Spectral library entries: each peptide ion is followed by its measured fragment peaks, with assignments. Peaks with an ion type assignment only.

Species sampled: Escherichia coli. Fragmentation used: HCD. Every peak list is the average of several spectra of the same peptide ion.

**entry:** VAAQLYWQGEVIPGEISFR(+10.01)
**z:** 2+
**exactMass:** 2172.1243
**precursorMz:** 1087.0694
101.071 565 <Q immonium>;
102.055 191 <E immonium>;
120.081 668 <F immonium>;
136.075 999 <Y immonium>;
143.118 241 <a2>;
159.091 608 <W immonium>;
171.112 437 <b2>;
185.127 490 <y1>;
242.149 328 <b3>;
271.139 323 <internal AAQ>;
284.123 340 <internal PGE>;
313.186 145 <internal AQL>;
370.208 147 <b4>;
384.223 170 <internal AAQL>;
419.227 128 <y3>;
532.311 215 <y4>;
815.427 873 <y7>;
928.512 187 <y8>;
1027.580 148 <y9>;
1213.646 301 <y11>;
1527.780 139 <y13>
//
How sure: confident, 99%

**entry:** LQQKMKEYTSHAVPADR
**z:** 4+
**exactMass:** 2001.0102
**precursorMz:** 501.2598
101.072 51 <Q immonium>;
102.056 63 <E immonium>;
104.053 279 <M immonium>;
110.072 281 <H immonium>;
136.076 83 <Y immonium>;
175.119 359 <y1>;
197.129 47 <internal VP>;
229.622 53 <y4++>;
265.119 54 <internal YT>;
383.206 116 <y7++>;
389.186 63 <internal MKE>;
426.721 57 <y8++>;
441.212 59 <y4-NH3>;
458.236 999 <y4>;
458.903 105 <b11+++>;
477.246 90 <y9++>;
557.305 245 <y5>;
558.775 170 <y10++>;
614.289 208 <y11-H2O++>;
623.297 536 <y11++>;
628.342 383 <y6>;
687.346 299 <y12++>;
765.398 77 <y7>;
852.434 53 <y8>
//
How sure: confident, 99%

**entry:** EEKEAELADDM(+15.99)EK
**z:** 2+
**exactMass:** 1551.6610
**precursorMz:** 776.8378
129.102 999 <y1-H2O>;
147.112 146 <y1>;
423.194 80 <y3>;
498.221 186 <b4-H2O>;
499.216 82 <b4-H2O iso1>;
516.225 109 <b4>;
538.213 133 <y4>;
615.793 128 <y11-CH4SO++>;
647.792 308 <y11++>;
653.250 165 <y5>;
712.323 83 <y12++>;
712.819 104 <y12++ iso1>;
724.283 216 <y6>;
767.833 721 <precursor-H2O++>;
837.365 287 <y7>;
966.406 108 <y8>;
973.446 155 <y9-CH4SO>;
1037.439 400 <y9>;
1102.485 171 <y10-CH4SO>;
1149.480 88 <y10-NH3>;
1166.484 257 <y10>
//
How sure: confident, 99%

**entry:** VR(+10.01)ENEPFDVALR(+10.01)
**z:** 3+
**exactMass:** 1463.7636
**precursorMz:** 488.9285
102.055 336 <E immonium>;
120.081 783 <F immonium>;
185.127 999 <y1>;
249.158 252 <b2-NH3>;
266.185 115 <b2>;
286.139 139 <internal DVA>;
298.211 84 <y2>;
360.155 135 <internal PFD>;
369.247 330 <y3>;
395.227 78 <b3>;
468.316 613 <y4>;
481.275 135 <a4>;
509.270 494 <b4>;
583.343 576 <y5>;
610.317 810 <a5>;
620.302 62 <b5-H2O>;
621.286 88 <b5-NH3>;
638.312 700 <b5>;
730.411 200 <y6>;
827.463 58 <y7>;
997.461 70 <b8>
//
How sure: confident, 99%

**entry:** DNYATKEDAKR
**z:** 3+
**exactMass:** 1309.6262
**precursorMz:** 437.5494
102.055 44 <E immonium>;
136.076 999 <Y immonium>;
145.097 17 <internal AT-CO>;
173.093 16 <internal AT>;
175.119 142 <y1>;
187.629 67 <y3++>;
227.067 42 <internal ED-H2O>;
230.077 47 <b2>;
245.075 19 <internal ED>;
303.215 27 <y2>;
374.251 51 <y3>;
424.236 17 <y7++>;
459.756 27 <y8++>;
472.255 157 <y4-NH3>;
489.277 52 <y4>;
541.286 27 <y9++>;
618.321 100 <y5>;
746.417 35 <y6>
//
How sure: confident, 99%